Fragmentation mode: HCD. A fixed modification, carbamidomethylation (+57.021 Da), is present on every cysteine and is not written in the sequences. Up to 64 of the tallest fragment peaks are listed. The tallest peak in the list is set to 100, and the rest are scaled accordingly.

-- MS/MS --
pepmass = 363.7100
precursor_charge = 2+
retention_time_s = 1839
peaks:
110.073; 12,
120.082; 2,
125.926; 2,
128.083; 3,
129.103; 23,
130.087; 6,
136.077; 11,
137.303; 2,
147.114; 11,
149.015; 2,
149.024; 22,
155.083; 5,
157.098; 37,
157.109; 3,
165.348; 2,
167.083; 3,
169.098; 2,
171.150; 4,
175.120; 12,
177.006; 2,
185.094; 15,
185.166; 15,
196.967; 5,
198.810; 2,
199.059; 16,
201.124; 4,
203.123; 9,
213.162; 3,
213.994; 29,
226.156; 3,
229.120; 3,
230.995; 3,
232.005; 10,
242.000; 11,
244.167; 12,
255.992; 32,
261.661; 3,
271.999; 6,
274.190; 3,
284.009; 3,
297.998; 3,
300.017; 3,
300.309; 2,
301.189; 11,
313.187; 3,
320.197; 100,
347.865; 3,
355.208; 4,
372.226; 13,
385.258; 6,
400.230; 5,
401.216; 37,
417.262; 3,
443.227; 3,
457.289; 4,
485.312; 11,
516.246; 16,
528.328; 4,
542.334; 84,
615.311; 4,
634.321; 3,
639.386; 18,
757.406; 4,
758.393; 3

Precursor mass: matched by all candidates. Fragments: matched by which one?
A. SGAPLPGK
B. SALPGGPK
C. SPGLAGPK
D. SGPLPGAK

SPGLAGPK, candidate C. Tally of matched b and y ions: 4 for A, 5 for B, 9 for C and 5 for D.

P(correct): 0.90
Peak assignments: 320.197 -> y7^2, 542.334 -> y6, 157.098 -> a2, 129.103 -> y1-H2O, 639.386 -> y7, 185.094 -> b2, 372.226 -> y4, 244.167 -> y2, 301.189 -> y3, 485.312 -> y5, 147.114 -> y1, 130.087 -> y1-NH3, 155.083 -> internal-PG, 167.083 -> b2-H2O, 226.156 -> y2-H2O